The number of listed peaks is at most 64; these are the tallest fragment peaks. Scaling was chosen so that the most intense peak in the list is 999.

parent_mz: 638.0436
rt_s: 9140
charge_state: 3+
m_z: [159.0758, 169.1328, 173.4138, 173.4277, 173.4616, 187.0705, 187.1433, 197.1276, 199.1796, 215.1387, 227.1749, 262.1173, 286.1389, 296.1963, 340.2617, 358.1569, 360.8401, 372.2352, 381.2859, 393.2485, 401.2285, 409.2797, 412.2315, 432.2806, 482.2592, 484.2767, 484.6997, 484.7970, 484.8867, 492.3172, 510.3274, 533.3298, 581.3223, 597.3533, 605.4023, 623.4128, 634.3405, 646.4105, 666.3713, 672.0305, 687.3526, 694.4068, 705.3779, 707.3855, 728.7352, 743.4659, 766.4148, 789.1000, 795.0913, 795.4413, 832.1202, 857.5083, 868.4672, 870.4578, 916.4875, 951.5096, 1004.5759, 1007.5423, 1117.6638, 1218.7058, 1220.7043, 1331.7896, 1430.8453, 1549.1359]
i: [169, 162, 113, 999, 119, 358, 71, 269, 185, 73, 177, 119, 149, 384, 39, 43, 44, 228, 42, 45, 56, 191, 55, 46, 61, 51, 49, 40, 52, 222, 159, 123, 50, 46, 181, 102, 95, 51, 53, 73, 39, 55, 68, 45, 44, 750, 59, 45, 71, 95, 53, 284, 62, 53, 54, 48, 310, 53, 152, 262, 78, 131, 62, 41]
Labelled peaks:
159.0758  a2
187.0705  b2
286.1389  b3
296.1963  internal-VPV
372.2352  y7^2+
409.2797  internal-PVVI
432.2806  y4
482.2592  b5
484.2767  internal-PLTTA
510.3274  internal-PVVIT
533.3298  y5
581.3223  b6
623.4128  internal-PVVITI
646.4105  y6
694.4068  b7
743.4659  y7
857.5083  y8
1004.5759  y9
1117.6638  y10
1218.7058  y11
1331.7896  y12
1430.8453  y13
Top candidate: GEVPVVITIFNPLTTAIK, probability 0.99
Modifications: none; Calculated monoisotopic mass: 1911.1081 Da; Error: +0.5 ppm; Share of listed intensity explained: 49%; Cleavages seen: 12 of 17; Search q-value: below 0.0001; Protein match: Uroporphyrinogen decarboxylase (ABID13_002836, A0A3E2VSA2); Position in protein: 129-146; Protein's organism: Enterocloster citroniae; Order taken from the database: G1-E2, P4-V5, T15-K18

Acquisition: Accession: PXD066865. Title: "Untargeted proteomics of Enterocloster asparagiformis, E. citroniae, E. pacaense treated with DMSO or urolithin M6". Recorded for this sample: material: cell lysate; treatment: vehicle (DMSO); time: 4 h. Proteolytic enzyme: trypsin. The instrument in this experiment was Orbitrap Fusion.